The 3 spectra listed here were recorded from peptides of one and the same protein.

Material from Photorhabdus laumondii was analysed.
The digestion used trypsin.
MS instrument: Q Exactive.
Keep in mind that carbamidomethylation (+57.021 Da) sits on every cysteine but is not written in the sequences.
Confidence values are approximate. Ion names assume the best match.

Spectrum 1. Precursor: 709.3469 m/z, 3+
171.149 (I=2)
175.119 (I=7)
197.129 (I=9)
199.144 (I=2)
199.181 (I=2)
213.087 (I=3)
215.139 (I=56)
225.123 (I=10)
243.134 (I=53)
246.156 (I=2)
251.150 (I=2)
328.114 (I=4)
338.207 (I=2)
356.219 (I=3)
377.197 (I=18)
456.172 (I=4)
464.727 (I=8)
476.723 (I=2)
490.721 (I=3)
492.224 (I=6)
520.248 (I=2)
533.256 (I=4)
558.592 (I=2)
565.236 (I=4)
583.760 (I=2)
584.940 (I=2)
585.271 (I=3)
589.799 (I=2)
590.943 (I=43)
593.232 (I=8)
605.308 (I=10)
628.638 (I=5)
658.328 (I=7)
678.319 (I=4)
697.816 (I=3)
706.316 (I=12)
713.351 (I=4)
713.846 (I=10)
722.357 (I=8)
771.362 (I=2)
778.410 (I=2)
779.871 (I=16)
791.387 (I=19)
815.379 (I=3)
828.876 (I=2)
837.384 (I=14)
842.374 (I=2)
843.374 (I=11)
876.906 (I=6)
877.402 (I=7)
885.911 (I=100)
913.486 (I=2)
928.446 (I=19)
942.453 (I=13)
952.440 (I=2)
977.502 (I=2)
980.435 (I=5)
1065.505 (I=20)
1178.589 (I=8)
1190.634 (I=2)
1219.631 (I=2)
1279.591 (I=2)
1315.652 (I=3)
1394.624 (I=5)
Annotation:
  175.119 y1
  246.156 y2
  377.197 y3
  492.224 y4
  605.308 y5
  791.387 y6
  928.446 y7
  464.727 y7^2+
  1065.505 y8
  533.256 y8^2+
  1178.589 y9
  589.799 y9^2+
  1315.652 y10
  658.328 y10^2+
  722.357 y11^2+
  779.871 y12^2+
  837.384 y13^2+
  885.911 y14^2+
  590.943 y14^3+
  942.453 y15^2+
  628.638 y15^3+
  243.134 b2
  356.219 b3
  713.351 y11-H2O^2+
  713.846 y11-NH3^2+
  771.362 y12-NH3^2+
  828.876 y13-NH3^2+
  876.906 y14-H2O^2+
  877.402 y14-NH3^2+
  225.123 b2-H2O
  338.207 b3-H2O
  215.139 a2
  213.087 internal PD
  251.150 internal HL
  328.114 internal PDD
  456.172 internal PDDQ
  593.232 internal PDDQH
  706.316 internal PDDQHL
Peptide: ELLPDDQHLHHWLDMAR (firm)

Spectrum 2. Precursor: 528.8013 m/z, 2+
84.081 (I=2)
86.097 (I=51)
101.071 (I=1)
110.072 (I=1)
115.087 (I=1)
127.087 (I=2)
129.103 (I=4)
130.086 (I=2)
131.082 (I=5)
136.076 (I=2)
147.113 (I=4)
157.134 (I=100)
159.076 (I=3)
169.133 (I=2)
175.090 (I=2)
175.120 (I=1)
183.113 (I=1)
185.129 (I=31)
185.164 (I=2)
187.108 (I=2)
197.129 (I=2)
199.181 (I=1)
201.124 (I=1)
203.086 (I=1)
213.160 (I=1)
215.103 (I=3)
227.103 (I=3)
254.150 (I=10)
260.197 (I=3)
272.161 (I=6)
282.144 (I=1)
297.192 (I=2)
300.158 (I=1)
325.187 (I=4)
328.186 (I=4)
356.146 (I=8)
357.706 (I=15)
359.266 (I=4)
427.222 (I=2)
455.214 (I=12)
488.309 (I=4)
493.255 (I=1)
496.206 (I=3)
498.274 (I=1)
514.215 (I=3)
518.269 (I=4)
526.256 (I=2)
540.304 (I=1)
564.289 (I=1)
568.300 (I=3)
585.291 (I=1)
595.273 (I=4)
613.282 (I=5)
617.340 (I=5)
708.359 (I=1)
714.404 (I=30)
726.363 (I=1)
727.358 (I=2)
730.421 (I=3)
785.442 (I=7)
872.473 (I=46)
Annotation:
  147.113 y1
  260.197 y2
  359.266 y3
  488.309 y4
  714.404 y6
  357.706 y6^2+
  785.442 y7
  872.473 y8
  185.129 b2
  272.161 b3
  129.103 y1-H2O
  130.086 y1-NH3
  254.150 b3-H2O
  325.187 b4-H2O
  157.134 a2
  131.082 internal SA-CO
  159.076 internal SA
  183.113 internal IS-H2O
  185.164 internal VI-CO
  201.124 internal IS
  213.160 internal VI
  227.103 internal PE
  356.146 internal PEE
  455.214 internal PEEV
  568.300 internal PEEVI
  84.081 immonium K-NH3
  86.097 immonium L/I
Peptide: AISAPEEVIK (firm)

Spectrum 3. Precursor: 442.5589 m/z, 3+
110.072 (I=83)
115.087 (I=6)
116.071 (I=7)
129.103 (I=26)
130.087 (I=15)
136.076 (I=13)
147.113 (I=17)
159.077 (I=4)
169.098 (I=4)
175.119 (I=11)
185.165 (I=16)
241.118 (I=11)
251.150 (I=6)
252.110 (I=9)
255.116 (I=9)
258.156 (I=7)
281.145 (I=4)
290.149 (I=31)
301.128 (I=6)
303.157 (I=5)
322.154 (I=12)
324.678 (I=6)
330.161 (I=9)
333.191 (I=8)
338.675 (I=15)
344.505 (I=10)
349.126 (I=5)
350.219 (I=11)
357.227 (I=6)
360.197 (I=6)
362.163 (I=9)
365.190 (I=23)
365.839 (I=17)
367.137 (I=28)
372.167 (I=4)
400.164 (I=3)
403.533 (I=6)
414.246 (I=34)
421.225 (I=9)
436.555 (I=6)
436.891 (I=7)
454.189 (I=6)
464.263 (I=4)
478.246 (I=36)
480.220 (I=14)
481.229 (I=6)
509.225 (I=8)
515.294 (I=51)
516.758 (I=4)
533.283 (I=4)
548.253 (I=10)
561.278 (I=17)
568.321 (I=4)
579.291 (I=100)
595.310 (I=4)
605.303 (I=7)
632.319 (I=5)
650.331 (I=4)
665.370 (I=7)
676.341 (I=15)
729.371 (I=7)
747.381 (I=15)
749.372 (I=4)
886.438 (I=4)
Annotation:
  175.119 y1
  322.154 y2
  421.225 y3
  478.246 y4
  650.331 y6
  350.219 b3
  464.263 b4
  579.291 b5
  290.149 b5^2+
  676.341 b6
  338.675 b6^2+
  747.381 b7
  258.156 y2-CH4SO
  357.227 y3-CH4SO
  414.246 y4-CH4SO
  515.294 y5-CH4SO
  632.319 y6-H2O
  480.220 y9-NH3^2+
  548.253 y10-H2O^2+
  561.278 b5-H2O
  281.145 b5-H2O^2+
  330.161 b6-NH3^2+
  729.371 b7-H2O
  365.190 b7-H2O^2+
  185.165 a2
  436.555 p-H2O^3+
  159.077 internal TG
  169.098 internal PA
  251.150 internal LH
  252.110 internal HN
  367.137 internal HND
  110.072 immonium H
  436.891 p-H2O^3+ 13C
Peptide: VLHNDPATGVM(ox)R (firm)

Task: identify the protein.
Urocanate hydratase (hutU, Q7N295).

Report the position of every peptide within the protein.
AISAPEEVIK (289-298), ELLPDDQHLHHWLDMAR (383-399), VLHNDPATGVMR (522-533).

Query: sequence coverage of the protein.
7% of the protein: 39 of 559 residues.